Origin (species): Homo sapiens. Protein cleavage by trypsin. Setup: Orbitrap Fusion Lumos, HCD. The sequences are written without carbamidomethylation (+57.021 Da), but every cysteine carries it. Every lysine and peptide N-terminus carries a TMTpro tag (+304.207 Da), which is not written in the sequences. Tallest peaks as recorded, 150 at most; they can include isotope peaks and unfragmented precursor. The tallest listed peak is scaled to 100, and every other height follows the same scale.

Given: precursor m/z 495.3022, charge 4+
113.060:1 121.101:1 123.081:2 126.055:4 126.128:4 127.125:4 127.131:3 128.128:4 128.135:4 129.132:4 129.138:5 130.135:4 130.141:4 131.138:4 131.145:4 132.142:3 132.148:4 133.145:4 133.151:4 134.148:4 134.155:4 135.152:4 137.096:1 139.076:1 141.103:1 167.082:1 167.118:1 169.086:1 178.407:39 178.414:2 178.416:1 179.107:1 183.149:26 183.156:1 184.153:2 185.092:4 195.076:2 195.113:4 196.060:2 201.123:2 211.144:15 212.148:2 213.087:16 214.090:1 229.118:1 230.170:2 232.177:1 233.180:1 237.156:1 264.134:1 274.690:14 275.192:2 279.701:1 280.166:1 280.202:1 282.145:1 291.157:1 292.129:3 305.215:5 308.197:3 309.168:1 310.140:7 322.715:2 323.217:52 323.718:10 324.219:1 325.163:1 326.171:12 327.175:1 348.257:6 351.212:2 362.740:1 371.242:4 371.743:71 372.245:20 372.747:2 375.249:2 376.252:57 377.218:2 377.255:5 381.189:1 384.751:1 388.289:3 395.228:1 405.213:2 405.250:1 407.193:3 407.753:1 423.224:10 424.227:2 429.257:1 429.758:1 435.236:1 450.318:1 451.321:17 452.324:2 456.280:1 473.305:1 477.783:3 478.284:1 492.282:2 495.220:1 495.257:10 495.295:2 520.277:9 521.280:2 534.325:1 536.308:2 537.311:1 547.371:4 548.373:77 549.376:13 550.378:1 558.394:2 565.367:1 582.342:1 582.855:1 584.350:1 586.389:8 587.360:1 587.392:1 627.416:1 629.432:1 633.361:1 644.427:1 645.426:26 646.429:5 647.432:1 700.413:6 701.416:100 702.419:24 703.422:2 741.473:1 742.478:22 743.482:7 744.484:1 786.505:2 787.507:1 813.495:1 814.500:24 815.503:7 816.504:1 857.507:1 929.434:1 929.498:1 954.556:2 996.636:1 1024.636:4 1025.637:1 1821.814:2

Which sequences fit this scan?
APLDIPIPDPPPK
Estimated probability: 99%
Close rivals: none in contention

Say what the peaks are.
701.416 → b4
548.373 → y2
371.743 → y4++
376.252 → b1
323.217 → y3++
183.149 → int. PL-CO
645.426 → y3
702.419 → b4 M+1
814.500 → b5
742.478 → y4
372.245 → y4++ M+1
451.321 → y1
213.087 → int. PD
211.144 → int. PL
274.690 → y2++
549.376 → y2 M+1
326.171 → int. PLD
323.718 → y3++ M+1
423.224 → int. PIPD
520.277 → int. PIPDP
586.389 → b3
310.140 → int. PDP
815.503 → b5 M+1
743.482 → y4 M+1
348.257 → a1
305.215 → intact tag
646.429 → y3 M+1
129.138 → reporter
377.255 → b1 M+1
133.145 → reporter
134.148 → reporter
131.145 → reporter
127.125 → reporter
131.138 → reporter
134.155 → reporter
129.132 → reporter
128.128 → reporter
135.152 → reporter
130.135 → reporter
132.148 → reporter
128.135 → reporter
130.141 → reporter
1024.636 → b7
195.113 → int. PP
133.151 → reporter
185.092 → int. PD-CO
126.128 → reporter
127.131 → reporter
132.142 → reporter
407.193 → int. PDPP
308.197 → int. PIP
477.783 → y6++
424.227 → int. PIPD M+1
703.422 → b4 M+2
184.153 → int. PL-CO M+1
536.308 → int. PLDIP
275.192 → y2++ M+1
521.280 → int. PIPDP M+1
452.324 → y1 M+1
786.505 → a5
212.148 → int. PL M+1
954.556 → y6
201.123 → int. LD-CO
372.747 → y4++ M+2
558.394 → a3
167.118 → int. PP-CO
478.284 → y6++ M+1
214.090 → int. PD M+1
1025.637 → b7 M+1
327.175 → int. PLD M+1
473.305 → b2
587.392 → b3 M+1
324.219 → y3++ M+2
627.416 → y3-H2O
429.257 → y5++
816.504 → b5 M+2
744.484 → y4 M+2
537.311 → int. PLDIP M+1
229.118 → int. LD
550.378 → y2 M+2
429.758 → y5++ M+1
857.507 → y5
787.507 → a5 M+1
534.325 → y7++
996.636 → a7
582.855 → y8++
647.432 → y3 M+2

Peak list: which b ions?
b1, b2, b3, b4, b5 and b7.

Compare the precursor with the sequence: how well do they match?
Against the calculated m/z of 495.3022, the error is +0.1 ppm.

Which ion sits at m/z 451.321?
The peak at m/z 451.321 belongs to y1, i.e. the last residue (K), charge 1+.